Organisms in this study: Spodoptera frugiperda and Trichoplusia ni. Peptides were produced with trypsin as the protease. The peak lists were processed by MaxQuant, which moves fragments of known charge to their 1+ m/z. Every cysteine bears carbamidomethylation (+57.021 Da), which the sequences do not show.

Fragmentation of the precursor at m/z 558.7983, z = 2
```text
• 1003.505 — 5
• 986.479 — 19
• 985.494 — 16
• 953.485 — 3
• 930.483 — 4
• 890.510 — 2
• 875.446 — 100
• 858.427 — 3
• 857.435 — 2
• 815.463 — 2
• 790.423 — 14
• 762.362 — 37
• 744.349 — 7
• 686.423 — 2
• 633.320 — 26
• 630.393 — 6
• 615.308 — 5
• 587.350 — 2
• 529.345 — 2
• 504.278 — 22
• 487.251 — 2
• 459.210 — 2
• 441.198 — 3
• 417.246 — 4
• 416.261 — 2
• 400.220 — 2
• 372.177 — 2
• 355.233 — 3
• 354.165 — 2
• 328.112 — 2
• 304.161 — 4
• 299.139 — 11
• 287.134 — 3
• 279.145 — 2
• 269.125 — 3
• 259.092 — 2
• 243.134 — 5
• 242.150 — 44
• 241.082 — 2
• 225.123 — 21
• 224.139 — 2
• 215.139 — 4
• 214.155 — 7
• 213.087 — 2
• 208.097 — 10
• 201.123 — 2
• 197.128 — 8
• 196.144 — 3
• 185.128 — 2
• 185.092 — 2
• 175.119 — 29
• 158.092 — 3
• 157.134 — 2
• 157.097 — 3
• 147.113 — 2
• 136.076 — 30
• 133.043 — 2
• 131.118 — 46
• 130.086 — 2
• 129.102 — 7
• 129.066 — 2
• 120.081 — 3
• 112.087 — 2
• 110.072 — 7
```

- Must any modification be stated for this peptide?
  None.

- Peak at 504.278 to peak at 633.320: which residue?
  The peaks are 129.042 apart, matching glutamate (E) with residue mass 129.043.

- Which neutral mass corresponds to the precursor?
  Evaluating 2 × (m/z − 1.00728) gives 1115.582 Da.

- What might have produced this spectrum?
  LQLEESLER
Estimated probability: 0.99

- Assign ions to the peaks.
  112.087 (immonium R-NH3), 158.092 (y1-NH3), 175.119 (y1), 201.123 (internal SL), 214.155 (a2), 215.139 (internal LE-CO), 224.139 (b2-H2O), 225.123 (b2-NH3), 241.082 (internal EE-H2O), 242.150 (b2), 243.134 (internal LE), 259.092 (internal EE), 287.134 (y2-NH3), 304.161 (y2), 354.165 (internal LEE-H2O), 355.233 (b3), 372.177 (internal LEE), 400.220 (y3-NH3), 417.246 (y3), 459.210 (internal LEES), 487.251 (y4-NH3), 504.278 (y4), 615.308 (y5-H2O), 633.320 (y5), 744.349 (y6-H2O), 762.362 (y6), 857.435 (y7-H2O), 858.427 (y7-NH3), 875.446 (y7), 985.494 (y8-H2O), 986.479 (y8-NH3), 1003.505 (y8)

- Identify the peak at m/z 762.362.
  The peak at m/z 762.362 is assigned to y6, which represents the last 6 residues (EESLER), charge 1+.

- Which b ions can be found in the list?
  b2 and b3.

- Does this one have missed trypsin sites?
  Missed sites: 0.

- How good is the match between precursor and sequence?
  The computed m/z is 558.7984; the error is therefore -0.2 ppm.